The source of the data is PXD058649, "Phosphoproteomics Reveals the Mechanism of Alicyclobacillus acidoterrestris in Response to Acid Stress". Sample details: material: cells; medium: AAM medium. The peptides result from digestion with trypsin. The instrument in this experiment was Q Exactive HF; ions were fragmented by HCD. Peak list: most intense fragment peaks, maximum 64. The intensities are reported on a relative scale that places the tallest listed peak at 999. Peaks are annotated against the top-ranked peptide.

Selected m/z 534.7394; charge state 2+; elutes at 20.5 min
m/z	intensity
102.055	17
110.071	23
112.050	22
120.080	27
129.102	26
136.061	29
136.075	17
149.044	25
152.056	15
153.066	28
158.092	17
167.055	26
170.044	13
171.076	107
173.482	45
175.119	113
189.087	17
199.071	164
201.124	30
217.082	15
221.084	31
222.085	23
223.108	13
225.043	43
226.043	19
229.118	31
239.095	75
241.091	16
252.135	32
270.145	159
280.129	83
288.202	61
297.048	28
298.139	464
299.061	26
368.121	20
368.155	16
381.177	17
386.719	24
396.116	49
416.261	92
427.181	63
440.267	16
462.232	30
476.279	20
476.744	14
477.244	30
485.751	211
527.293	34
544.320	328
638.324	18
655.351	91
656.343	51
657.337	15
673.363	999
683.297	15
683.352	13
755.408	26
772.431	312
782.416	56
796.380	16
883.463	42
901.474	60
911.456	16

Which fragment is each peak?
673.36 → y5
298.14 → b3-H3PO4
544.32 → y4
772.43 → y6
485.75 → p-H3PO4++
199.07 → b2-H3PO4
175.12 → y1
416.26 → y3
655.35 → y5-H2O
427.18 → b4-H3PO4
288.20 → y2
901.47 → y7
396.12 → b3
883.46 → y7-H2O
527.29 → y4-NH3
229.12 → internal-EV
201.12 → internal-EV-CO
297.05 → b2
755.41 → y6-NH3
386.72 → y6++
368.12 → a3
102.06 → imm. E
158.09 → y1-NH3
796.38 → b7-H3PO4
683.30 → b6-H3PO4

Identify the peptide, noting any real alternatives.
1) S(ph)EVEQQLR 99%

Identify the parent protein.
Probable chemoreceptor glutamine deamidase CheD (cheD, T0BQE2), residues 2 to 9.

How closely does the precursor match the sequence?
Compared with the calculated m/z (534.7397), the error amounts to -0.6 ppm.

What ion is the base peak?
Peak m/z 673.363 -> y5: the last 5 residues (EQQLR), charge 1+.